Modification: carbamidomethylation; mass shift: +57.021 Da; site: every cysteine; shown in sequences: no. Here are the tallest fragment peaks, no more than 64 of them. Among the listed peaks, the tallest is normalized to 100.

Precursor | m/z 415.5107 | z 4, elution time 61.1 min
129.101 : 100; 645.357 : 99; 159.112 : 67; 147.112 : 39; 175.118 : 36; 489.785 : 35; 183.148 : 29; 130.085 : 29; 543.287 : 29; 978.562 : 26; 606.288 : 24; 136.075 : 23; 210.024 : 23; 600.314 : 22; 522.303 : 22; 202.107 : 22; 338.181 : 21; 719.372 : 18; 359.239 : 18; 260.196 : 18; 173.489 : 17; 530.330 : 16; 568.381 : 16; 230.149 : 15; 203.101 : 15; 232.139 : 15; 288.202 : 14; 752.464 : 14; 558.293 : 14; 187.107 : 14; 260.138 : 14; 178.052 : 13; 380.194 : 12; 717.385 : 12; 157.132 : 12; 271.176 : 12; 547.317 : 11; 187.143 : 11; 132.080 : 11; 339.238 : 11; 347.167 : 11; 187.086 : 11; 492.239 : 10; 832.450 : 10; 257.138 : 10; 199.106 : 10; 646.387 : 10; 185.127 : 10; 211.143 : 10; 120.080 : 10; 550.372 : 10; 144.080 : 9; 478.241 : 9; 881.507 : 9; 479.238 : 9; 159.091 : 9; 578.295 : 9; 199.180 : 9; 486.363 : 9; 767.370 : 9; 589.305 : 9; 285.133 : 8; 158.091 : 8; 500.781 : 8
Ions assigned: y1 +K 147.112; y2 +L 260.196; y3(2+) +I 187.143; y4 +L 486.363; y6 +EH 752.464; y7 +E 881.507; y8 +P 978.562; y8(2+) 489.785; b5 568.381; y1-H2O 129.101; y1-NH3 130.085; b5-H2O 550.372
Shortlist:
* ITKKPIPEEHLILK, probability 0.99
Formula: C78H135N19O20
Share of listed intensity explained: 26%
Bond coverage: 8 of 13
From protein: Protein transport protein Sec31A (Sec31a, Q3UPL0)
Protein positions: 1117-1130
Species: Mus musculus
Observed mass: 1658.014 Da
Residues whose order the peaks leave open: I1-P5, E9-H10

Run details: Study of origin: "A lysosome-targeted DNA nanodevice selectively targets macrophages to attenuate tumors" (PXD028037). The sample analysed here came from Mus musculus. The protease used was trypsin. MS/MS on Orbitrap Fusion Lumos, fragmentation by HCD.